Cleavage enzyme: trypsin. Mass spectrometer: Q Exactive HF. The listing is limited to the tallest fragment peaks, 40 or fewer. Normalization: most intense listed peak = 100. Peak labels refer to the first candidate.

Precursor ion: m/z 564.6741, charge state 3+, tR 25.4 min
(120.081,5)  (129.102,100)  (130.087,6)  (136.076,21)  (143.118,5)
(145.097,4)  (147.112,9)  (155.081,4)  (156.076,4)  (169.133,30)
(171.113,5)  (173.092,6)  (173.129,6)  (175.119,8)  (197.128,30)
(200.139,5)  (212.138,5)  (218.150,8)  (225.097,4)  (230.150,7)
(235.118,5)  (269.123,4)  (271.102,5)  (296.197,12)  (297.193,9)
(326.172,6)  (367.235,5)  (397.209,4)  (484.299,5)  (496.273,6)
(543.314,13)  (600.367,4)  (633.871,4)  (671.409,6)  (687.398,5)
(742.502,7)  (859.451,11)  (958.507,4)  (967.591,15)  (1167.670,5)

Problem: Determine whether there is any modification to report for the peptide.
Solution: No, none.

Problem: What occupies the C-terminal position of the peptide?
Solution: K (lysine).

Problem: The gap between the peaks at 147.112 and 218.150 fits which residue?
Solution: The gap comes to 71.038. The residue that fits is alanine (A), residue mass 71.037.

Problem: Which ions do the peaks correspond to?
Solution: y1+ +K = 147.112 | y2+ +A = 218.150 | y5+ +PVE = 543.314 | y6+ +K = 671.409 | y9+ +PAK = 967.591 | y9++ = 484.299 | y11+ +AE = 1167.670 | y12++ +V = 633.871 | b2+ +TK = 230.150 | y1-H2O+ = 129.102 | y1-NH3+ = 130.087 | y2-H2O+ = 200.139 | b2-H2O+ = 212.138 | int(PVV) = 296.197 | int(PAK) = 297.193 | int(PVE) = 326.172 | int(PVVA) = 367.235 | int(VAEP) = 397.209 | int(PVVAE) = 496.273

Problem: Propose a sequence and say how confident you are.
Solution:
- TKPVVAEPAKKPVEAK (prob. 99%)

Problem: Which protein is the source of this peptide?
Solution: PH domain-containing protein (ALT_5690, A0AAN4PKD5, Aspergillus lentulus), residues 225 to 240.

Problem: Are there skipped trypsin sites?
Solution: The count is 1, after K10.

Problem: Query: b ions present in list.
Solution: b2.

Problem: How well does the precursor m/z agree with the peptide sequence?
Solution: Since the calculated m/z is 564.6733, the error works out to +1.4 ppm.